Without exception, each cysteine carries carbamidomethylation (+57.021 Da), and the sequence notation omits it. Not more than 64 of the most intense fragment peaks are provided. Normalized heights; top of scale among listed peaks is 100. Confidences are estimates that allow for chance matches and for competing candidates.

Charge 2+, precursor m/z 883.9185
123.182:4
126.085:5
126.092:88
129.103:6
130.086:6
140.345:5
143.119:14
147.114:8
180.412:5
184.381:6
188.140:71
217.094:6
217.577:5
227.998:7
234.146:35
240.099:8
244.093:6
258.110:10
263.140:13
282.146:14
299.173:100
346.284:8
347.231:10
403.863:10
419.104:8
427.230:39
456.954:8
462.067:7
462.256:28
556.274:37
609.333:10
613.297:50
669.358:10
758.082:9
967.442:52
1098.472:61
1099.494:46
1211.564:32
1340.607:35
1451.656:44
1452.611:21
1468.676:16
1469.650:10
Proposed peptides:
1. [Acetyl]-KQQELMDENFDLSK (75%)
2. K[Acetyl]QQELMDENFDLSK (25%)
These differ only in where the modification sits.
Species: Homo sapiens
Precursor neutral mass: 1765.822 Da
Fragment matches under the best match:
- y1-H2O, 129.103
- y1-NH3, 130.086
- a1, 143.119
- y1, 147.114
- y2, 234.146
- QE-H2O internal, 240.099
- EN internal, 244.093
- QE internal, 258.110
- b2-NH3, 282.146
- b2, 299.173
- y3, 347.231
- b3, 427.230
- y4, 462.256
- b4, 556.274
- y5, 609.333
- b5, 669.358
- y8, 967.442
- y9, 1098.472
- y10, 1211.564
- y11, 1340.607
- y12-NH3, 1451.656
- y12, 1468.676

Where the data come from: In terms of species, the sample is from Homo sapiens. Enzyme used for proteolysis: trypsin. Fragmentation was carried out by HCD.